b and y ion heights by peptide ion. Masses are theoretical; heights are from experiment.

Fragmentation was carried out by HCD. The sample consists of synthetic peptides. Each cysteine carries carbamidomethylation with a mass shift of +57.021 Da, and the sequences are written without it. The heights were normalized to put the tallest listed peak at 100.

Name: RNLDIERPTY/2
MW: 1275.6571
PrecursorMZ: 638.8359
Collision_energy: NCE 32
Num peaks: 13
182.081 7 y1
283.129 13 y2
380.182 40 y3
449.249 67 b7++
499.262 100 b4
536.283 20 y4
548.299 13 b9++
612.346 20 b5
741.389 27 b6
778.409 47 y6
893.436 7 y7
1006.520 7 y8
1120.563 13 y9

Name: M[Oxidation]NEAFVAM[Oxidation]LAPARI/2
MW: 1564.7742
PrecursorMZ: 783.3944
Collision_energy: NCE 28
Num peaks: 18
262.086 30 b2
288.203 5 y2
359.240 4 y3
391.128 28 b3
456.293 100 y4
462.165 30 b4
527.330 24 y5
609.234 12 b5
640.414 11 y6
708.302 6 b6
779.339 5 b7
787.449 28 y7
858.487 54 y8
957.555 31 y9
1104.623 41 y10
1110.496 11 b10
1175.661 19 y11
1304.703 5 y12

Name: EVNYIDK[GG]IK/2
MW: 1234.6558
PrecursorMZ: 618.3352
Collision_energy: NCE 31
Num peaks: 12
147.113 19 y1
229.118 21 b2
260.197 10 y2
343.161 21 b3
447.258 5 y6++
502.335 22 y3
504.280 4 y7++
506.225 11 b4
617.362 85 y4
730.446 100 y5
893.509 51 y6
1007.552 85 y7

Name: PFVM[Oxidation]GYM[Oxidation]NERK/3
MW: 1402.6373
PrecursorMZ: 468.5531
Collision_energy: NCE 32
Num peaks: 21
147.113 14 y1
152.111 6 y2++
245.128 61 b2
273.653 2 y4++
303.214 24 y2
344.197 22 b3
347.171 11 y5++
428.703 8 y6++
432.257 17 y3
457.213 22 y7++
491.232 14 b4
530.731 44 y8++
546.299 60 y4
548.254 100 b5
580.265 30 y9++
653.800 21 y10++
693.335 30 y5
711.317 9 b6
856.398 7 y6
913.420 38 y7
1060.455 9 y8

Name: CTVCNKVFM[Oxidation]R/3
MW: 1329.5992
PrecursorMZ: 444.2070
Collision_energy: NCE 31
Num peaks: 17
175.119 23 y1
235.115 2 y3++
262.086 27 b2
284.649 1 y4++
322.154 13 y2
348.697 8 y5++
361.154 15 b3
405.718 13 y6++
469.223 91 y3
485.733 100 y7++
521.185 4 b4
535.268 71 y8++
568.291 58 y4
585.792 44 y9++
696.386 15 y5
810.429 17 y6
970.460 9 y7

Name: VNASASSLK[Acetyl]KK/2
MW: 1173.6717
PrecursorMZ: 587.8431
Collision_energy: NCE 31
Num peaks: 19
147.113 21 y1
214.119 100 b2
275.208 15 y2
285.156 35 b3
366.734 2 y6++
372.188 3 b4
402.253 7 y7++
445.313 16 y3
445.769 20 y8++
481.287 49 y9++
538.309 77 y10++
558.397 7 y4
645.429 18 y5
732.461 69 y6
803.499 64 y7
890.531 98 y8
900.479 3 b9
961.568 93 y9
1075.611 18 y10

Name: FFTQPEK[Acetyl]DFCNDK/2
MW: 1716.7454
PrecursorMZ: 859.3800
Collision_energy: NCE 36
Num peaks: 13
147.113 14 y1
262.140 19 y2
295.144 97 b2
376.183 27 y3
396.192 22 b3
536.213 56 y4
597.758 27 y9++
683.282 70 y5
798.309 46 y6
968.414 35 y7
1097.457 17 y8
1194.510 100 y9
1423.616 2 y11

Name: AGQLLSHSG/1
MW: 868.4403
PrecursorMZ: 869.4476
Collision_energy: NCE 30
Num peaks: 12
129.066 9 b2
257.124 53 b3
300.130 86 y3
370.208 40 b4
387.162 100 y4
483.293 18 b5
500.246 28 y5
570.325 26 b6
613.330 21 y6
707.383 43 b7
794.416 44 b8
798.410 12 y8

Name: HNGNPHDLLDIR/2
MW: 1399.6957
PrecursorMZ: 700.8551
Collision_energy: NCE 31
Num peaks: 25
175.119 8 y1
252.109 28 b2
288.203 100 y2
309.131 4 b3
403.230 3 y3
423.173 21 b4
441.246 2 y7++
489.772 6 y8++
516.314 2 y4
520.226 2 b5
557.257 3 b10++
575.304 2 y10++
629.398 14 y5
632.326 10 y11++
657.285 3 b6
744.425 7 y6
772.312 8 b7
881.484 5 y7
885.396 2 b8
978.537 38 y8
998.480 2 b9
1092.580 5 y9
1113.507 28 b10
1149.601 25 y10
1263.644 12 y11

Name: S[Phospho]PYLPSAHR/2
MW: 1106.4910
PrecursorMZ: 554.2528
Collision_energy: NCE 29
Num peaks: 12
175.119 7 y1
265.058 2 b2
284.154 6 y5++
312.178 1 y2
340.696 5 y6++
428.122 27 b3
470.247 4 y4
470.754 7 y8++
541.206 2 b4
567.300 100 y5
680.384 68 y6
843.447 9 y7

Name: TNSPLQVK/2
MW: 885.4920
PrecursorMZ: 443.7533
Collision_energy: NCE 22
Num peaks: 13
147.113 9 y1
216.098 67 b2
246.181 10 y2
292.692 8 y5++
303.130 20 b3
336.208 5 y6++
374.240 5 y3
393.229 4 y7++
487.324 7 y4
513.267 2 b5
584.377 61 y5
671.409 100 y6
785.452 8 y7